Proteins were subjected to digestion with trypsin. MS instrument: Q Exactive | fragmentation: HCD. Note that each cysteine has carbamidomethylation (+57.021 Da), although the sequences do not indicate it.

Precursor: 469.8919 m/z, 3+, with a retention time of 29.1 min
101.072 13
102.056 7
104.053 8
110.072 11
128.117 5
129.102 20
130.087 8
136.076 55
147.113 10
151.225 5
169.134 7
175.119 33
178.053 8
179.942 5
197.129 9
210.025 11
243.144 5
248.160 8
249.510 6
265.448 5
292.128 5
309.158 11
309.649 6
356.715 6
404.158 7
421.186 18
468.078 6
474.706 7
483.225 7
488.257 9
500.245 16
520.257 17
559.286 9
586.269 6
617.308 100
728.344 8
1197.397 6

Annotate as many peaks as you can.
617.308 = y5+, 136.076 = immonium Y, 175.119 = y1+, 421.186 = y3+, 520.257 = y4+, 500.245 = b4+, 101.072 = immonium Q, 309.158 = y5++, 197.129 = internal PV, 728.344 = y6-NH3+, 104.053 = immonium M, 102.056 = immonium E, 483.225 = b4-NH3+, 169.134 = internal PV-CO, 404.158 = y3-NH3+, 292.128 = internal QY, 243.144 = b2+

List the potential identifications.
NKEQYQPVMDR
Match confidence: good, 90%

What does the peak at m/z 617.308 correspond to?
The peak at m/z 617.308 is assigned to y5+, which represents the last 5 residues (PVMDR), charge 1+.

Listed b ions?
b2 and b4.